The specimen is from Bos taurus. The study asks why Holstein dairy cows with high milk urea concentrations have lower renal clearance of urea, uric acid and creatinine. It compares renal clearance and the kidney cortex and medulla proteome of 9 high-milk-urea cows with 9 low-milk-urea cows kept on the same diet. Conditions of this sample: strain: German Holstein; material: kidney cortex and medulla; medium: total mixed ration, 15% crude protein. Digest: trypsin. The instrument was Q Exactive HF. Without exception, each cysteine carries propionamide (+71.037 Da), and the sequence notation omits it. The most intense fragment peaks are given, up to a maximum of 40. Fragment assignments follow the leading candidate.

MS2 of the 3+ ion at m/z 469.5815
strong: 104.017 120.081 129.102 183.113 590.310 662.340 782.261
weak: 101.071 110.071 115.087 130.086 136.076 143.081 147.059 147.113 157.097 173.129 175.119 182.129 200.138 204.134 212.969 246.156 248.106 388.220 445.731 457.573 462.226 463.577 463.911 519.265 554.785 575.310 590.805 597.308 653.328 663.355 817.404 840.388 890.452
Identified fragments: {"y1 +K": 147.113, "y2 +G": 204.134, "y4 +EE": 462.226, "y5 +K": 590.310, "y7++ +GK": 388.220, "y8 +N(+0.98)": 890.452, "y8++": 445.731, "y9++ +F": 519.265, "y10++ +A": 554.785, "b8": 817.404, "y1-H2O": 129.102, "y1-NH3": 130.086, "a1": 101.071, "a2": 200.138, "precursor-H2O+++": 463.577, "precursor-NH3+++": 463.911, "immonium F": 120.081}
Ranking: {"QVAAFN(+0.98)GKKEEGK": "98%"}
PTMs: deamidation on N6 | Elemental formula: C61H99N17O21 | Calculated monoisotopic mass: 1405.7201 Da | Mass error: +1.8 ppm | Matched intensity: 53% | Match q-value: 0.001 | Precursor neutral mass: 1405.723 Da | Order not fixed by the main ion series: Q1-A3, G7-K8